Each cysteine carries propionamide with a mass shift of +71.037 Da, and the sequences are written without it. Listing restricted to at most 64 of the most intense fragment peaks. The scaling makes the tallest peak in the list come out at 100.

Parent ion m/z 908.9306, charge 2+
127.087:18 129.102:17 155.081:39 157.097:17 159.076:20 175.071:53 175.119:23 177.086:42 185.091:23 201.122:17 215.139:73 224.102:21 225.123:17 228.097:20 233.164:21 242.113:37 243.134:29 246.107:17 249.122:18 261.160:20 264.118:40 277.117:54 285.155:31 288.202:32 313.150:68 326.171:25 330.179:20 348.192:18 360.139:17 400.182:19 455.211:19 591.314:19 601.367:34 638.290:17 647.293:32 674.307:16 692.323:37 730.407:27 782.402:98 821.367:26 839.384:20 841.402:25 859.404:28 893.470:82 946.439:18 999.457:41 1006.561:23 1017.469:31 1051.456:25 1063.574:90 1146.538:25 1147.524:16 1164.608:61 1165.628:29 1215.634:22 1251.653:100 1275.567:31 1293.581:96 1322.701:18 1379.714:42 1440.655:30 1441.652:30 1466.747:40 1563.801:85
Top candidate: ELTEEKESAFEFLSSA, near certain, 99%
Formula: C80H121N17O31
Calculated monoisotopic mass: 1815.8414 Da
Precursor mass error: +2.9 ppm
Explained intensity: 34%
Bond coverage: 8 of 15
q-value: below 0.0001
Organism: Homo sapiens
Order not fixed by the main ion series: E1-L2, T3-E7, F10-E11, S15-A16
Fragment matches: {"y2-H2O": 159.08, "y2": 177.09, "a2": 215.14, "b2-H2O": 225.12, "b2": 243.13, "y3-H2O": 246.11, "y3": 264.12, "b3-H2O": 326.17, "internal-FLS-H2O": 330.18, "internal-FLS": 348.19, "internal-TEE": 360.14, "b4-H2O": 455.21, "b11-H2O²⁺": 638.29, "b11²⁺": 647.29, "b7-H2O": 841.40, "b7": 859.40, "b8": 946.44, "b9-H2O": 999.46, "b9": 1017.47, "b10-H2O": 1146.54, "b10-NH3": 1147.52, "b11-H2O": 1275.57, "b11": 1293.58, "b12": 1440.66, "b12 iso1": 1441.65}

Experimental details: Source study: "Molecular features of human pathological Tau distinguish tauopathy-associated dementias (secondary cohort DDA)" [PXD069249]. Organism(s): Homo sapiens. Sample conditions: material: brain tissue, Brodmann area 39; extract: sarkosyl-insoluble fraction; clinical group: corticobasal degeneration. Digestion enzyme: trypsin. For these measurements the instrument was Q Exactive HF and fragmentation was done by HCD.